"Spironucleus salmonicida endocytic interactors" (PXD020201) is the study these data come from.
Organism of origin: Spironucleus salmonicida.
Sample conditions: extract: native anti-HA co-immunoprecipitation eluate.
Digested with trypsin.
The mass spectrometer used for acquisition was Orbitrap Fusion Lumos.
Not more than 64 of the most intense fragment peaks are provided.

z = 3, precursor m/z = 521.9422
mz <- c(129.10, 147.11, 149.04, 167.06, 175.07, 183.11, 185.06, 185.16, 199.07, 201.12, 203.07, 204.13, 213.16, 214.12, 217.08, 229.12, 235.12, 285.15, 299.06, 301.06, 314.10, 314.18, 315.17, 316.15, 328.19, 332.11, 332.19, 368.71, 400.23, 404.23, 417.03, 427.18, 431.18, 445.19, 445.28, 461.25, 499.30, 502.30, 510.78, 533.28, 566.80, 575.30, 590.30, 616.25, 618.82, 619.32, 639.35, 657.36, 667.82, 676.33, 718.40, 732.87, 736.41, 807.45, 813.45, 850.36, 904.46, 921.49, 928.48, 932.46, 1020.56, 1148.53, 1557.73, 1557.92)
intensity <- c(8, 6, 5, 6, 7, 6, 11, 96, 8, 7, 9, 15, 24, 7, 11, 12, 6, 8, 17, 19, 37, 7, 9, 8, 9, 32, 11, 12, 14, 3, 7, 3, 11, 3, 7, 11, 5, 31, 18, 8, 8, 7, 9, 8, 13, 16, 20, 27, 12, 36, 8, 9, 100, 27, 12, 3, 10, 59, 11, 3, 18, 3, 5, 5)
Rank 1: VLDSEVNAPHGIQGK (confidence 0.99)
Modified residues: none | Molecular formula: C67H110N20O23 | Mass error: -0.3 ppm | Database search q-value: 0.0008 | Protein match: Uncharacterized protein (SS50377_14156, V6LYH7) | Position in protein: 212-226 | Stretches of unproven order: none
Peak annotations: y_7 = 736.41; a_2 = 185.16; y_9 = 921.49; internal DSE-H2O = 314.10; y_13++ = 676.33; internal DSE = 332.11; y_5 = 502.30; y_8 = 807.45; b_2 = 213.16; y_6 = 639.35; y_10 = 1020.56; y_10++ = 510.78; y_12++ isotope = 619.32; y_2 = 204.13; y_12++ = 618.82; internal LD = 229.12; y_13-NH3++ = 667.82; y_7++ = 368.71; y_3 = 332.19; internal DS-H2O = 185.06; internal SE = 217.08; y_9++ = 461.25; internal DSEV = 431.18; y_9-NH3 = 904.46; internal DS = 203.07; b_3 = 328.19; y_3-NH3 = 315.17; y_14++ = 732.87; y_1-H2O = 129.10; internal LDS = 316.15; internal PHGIQ = 533.28; internal VNA = 285.15; internal SE-H2O = 199.07; internal LD-CO = 201.12; y_11++ = 575.30; internal DS-CO = 175.07; y_3-H2O = 314.18; y_4 = 445.28; internal VN = 214.12; y_1 = 147.11; internal PH = 235.12; y_8++ = 404.23; internal LDSE = 445.19